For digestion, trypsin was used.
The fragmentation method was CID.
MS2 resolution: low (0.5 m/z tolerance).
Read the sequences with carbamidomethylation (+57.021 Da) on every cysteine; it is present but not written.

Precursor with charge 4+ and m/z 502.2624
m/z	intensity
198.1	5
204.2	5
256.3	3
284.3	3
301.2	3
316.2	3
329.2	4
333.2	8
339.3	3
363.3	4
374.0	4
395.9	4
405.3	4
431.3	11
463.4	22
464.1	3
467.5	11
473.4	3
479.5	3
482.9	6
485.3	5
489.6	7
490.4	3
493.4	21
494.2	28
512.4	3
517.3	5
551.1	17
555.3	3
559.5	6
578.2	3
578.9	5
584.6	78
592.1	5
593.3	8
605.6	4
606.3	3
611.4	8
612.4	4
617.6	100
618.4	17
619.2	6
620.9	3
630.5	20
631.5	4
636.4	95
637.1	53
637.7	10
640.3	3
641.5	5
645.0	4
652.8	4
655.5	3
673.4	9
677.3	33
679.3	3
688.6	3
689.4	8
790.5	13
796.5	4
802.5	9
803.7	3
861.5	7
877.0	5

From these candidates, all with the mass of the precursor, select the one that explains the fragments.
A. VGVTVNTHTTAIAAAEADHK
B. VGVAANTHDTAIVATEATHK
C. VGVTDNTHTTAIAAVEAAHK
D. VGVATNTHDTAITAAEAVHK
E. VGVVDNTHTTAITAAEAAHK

The answer is C, VGVTDNTHTTAIAAVEAAHK. Per candidate, the matched b and y ions number 12 for A, 9 for B, 19 for C, 10 for D and 14 for E.

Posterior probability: 99%
Peak annotations: b3 at 256.3; y2 at 284.3; b9++ at 463.4; y5 at 555.3; y17+++ at 584.6; y18+++ at 617.6; y19+++ or y6-H2O at 636.4; b14++ at 677.3